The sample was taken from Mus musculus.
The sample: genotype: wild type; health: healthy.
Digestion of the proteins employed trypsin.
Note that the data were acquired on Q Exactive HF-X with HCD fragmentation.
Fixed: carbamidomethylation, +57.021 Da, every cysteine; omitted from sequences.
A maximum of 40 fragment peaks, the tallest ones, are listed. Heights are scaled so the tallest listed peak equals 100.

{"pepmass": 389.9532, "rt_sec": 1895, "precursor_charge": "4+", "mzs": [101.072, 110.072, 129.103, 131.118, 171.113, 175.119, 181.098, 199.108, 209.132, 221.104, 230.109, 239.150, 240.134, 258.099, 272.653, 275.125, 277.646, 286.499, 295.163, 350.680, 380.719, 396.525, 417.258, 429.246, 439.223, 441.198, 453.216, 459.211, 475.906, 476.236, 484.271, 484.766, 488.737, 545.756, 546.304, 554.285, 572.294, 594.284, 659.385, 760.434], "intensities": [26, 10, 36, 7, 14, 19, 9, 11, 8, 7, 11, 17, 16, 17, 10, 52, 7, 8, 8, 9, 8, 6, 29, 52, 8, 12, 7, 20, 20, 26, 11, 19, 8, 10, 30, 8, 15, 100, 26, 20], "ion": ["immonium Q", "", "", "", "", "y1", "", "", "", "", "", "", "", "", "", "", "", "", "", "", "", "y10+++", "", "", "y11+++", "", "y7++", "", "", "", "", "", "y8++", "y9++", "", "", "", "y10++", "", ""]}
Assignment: LQKPNAAIRDCDR
Reliability: 99%
Other contenders: none
Modifications: only the fixed ones
Elemental formula: C63H109N23O21S
Calculated monoisotopic mass: 1555.7889 Da
Intensity explained: 25%
Cleavages seen: 6 of 12
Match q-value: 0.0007
Source protein: Hsc70-interacting protein (St13, Q99L47)
Protein's organism: Mus musculus
Observed mass: 1555.784 Da
Order not fixed by the main ion series: L1-Q2, A7-D12
Further peaks fit a co-eluting peptide: HHPSIQPTLEGGKR, charge 4, m/z 389.96; its peaks: b2 275.125, y4 417.258, b4 459.211, y5 546.304, b5 572.294, y6 659.385, y7 760.434